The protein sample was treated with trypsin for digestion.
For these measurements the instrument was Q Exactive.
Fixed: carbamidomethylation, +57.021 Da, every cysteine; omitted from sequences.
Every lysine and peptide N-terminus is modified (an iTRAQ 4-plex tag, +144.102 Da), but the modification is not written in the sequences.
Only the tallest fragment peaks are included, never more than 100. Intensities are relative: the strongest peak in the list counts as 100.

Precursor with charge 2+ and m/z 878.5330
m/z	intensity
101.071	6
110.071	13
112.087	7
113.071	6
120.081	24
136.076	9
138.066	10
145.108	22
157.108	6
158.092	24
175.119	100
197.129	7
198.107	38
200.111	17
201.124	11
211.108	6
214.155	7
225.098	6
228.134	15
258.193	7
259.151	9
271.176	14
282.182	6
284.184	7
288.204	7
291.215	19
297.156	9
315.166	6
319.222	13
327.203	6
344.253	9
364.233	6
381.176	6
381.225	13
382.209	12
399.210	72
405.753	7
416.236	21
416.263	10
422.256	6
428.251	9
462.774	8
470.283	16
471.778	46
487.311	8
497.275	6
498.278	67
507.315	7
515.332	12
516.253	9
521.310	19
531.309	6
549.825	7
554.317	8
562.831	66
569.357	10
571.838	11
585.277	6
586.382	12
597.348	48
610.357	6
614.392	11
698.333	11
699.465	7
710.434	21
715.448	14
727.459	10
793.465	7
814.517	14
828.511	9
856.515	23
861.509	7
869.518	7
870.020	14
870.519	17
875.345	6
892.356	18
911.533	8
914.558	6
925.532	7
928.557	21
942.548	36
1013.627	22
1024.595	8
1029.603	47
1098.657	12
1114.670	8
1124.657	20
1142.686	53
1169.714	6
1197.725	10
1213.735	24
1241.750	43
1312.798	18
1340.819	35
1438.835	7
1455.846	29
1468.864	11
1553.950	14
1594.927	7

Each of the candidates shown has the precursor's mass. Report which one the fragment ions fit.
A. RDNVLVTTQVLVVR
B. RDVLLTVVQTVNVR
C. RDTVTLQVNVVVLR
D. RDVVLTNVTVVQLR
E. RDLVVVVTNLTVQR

D
b and y ions with a match: 7 for A, 6 for B, 7 for C, 21 for D and 6 for E.

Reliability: secure
Fragment annotation: [(101.07, "imm(Q)"), (112.09, "imm(R-NH3)"), (145.11, "tag ion"), (157.11, "y1-H2O+"), (158.09, "y1-NH3+"), (175.12, "y1+"), (201.12, "int(VT)"), (228.13, "int(VQ)"), (271.18, "y2-NH3+"), (288.20, "y2+"), (297.16, "int(TNV-H2O)"), (315.17, "int(TNV)"), (327.20, "int(VVQ)"), (399.21, "b2-NH3+"), (416.24, "b2+"), (416.26, "y3+"), (428.25, "int(VLTN)"), (462.77, "b7-H2O++"), (471.78, "b7++"), (487.31, "a3+"), (498.28, "b3-NH3+"), (515.33, "y4+"), (521.31, "b8++"), (562.83, "b9-H2O++"), (571.84, "b9++"), (597.35, "b4-NH3+"), (614.39, "y5+"), (699.47, "a5+"), (710.43, "b5-NH3+"), (715.45, "y6+"), (727.46, "b5+"), (814.52, "y7+"), (828.51, "b6+"), (869.52, "parent-H2O++"), (870.02, "parent-NH3++"), (870.52, "parent-NH3++ isotope"), (911.53, "y8-NH3+"), (914.56, "a7+"), (925.53, "b7-NH3+"), (928.56, "y8+"), (942.55, "b7+"), (1024.60, "b8-NH3+"), (1029.60, "y9+"), (1114.67, "a9+"), (1124.66, "b9-H2O+"), (1142.69, "b9+"), (1213.74, "a10+"), (1241.75, "b10+"), (1340.82, "b11+"), (1438.84, "y13-NH3+"), (1455.85, "y13+"), (1468.86, "b12+")]